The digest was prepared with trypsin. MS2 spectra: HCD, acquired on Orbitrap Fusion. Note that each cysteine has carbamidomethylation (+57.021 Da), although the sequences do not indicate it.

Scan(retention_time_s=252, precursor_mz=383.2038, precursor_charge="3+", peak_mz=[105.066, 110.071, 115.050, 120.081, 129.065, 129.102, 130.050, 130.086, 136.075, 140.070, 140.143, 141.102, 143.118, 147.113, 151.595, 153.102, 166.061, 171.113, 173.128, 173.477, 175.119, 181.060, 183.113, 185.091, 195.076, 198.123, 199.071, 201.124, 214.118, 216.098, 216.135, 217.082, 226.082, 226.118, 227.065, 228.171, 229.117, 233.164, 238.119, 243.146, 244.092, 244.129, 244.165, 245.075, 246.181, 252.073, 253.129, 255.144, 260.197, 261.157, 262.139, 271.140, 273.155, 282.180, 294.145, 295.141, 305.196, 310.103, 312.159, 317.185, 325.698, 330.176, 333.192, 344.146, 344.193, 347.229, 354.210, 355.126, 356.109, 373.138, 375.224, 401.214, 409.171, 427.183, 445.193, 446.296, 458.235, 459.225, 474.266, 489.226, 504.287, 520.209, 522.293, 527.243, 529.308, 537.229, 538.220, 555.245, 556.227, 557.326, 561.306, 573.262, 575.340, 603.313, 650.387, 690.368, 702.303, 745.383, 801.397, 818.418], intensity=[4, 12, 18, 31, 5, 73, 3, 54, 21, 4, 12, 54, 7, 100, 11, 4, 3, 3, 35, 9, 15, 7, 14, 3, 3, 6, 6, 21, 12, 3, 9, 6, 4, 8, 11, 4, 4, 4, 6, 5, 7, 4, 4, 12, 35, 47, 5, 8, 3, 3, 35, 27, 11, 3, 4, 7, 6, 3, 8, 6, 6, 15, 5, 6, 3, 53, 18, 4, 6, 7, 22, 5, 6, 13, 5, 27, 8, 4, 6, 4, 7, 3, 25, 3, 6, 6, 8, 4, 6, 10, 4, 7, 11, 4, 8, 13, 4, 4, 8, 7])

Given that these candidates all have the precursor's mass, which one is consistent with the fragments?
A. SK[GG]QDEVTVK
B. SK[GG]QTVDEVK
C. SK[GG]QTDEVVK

Option A. Matches (b and y ions) = 11 for A, 7 for B and 7 for C.

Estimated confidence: 99%
Assigned peaks:
m/z 147.113: y1
m/z 129.102: y1-H2O
m/z 130.086: y1-NH3
m/z 347.229: y3
m/z 246.181: y2
m/z 446.296: y4
m/z 330.176: b2
m/z 690.368: y6
m/z 575.340: y5
m/z 557.326: y5-H2O
m/z 458.235: b3
m/z 801.397: y7-NH3
m/z 573.262: b4
m/z 818.418: y7
m/z 373.138: int QDE
m/z 344.146: int DEV
m/z 445.193: int DEVT
m/z 555.245: b4-H2O
m/z 702.303: b5
m/z 355.126: int QDE-H2O
m/z 228.171: y2-H2O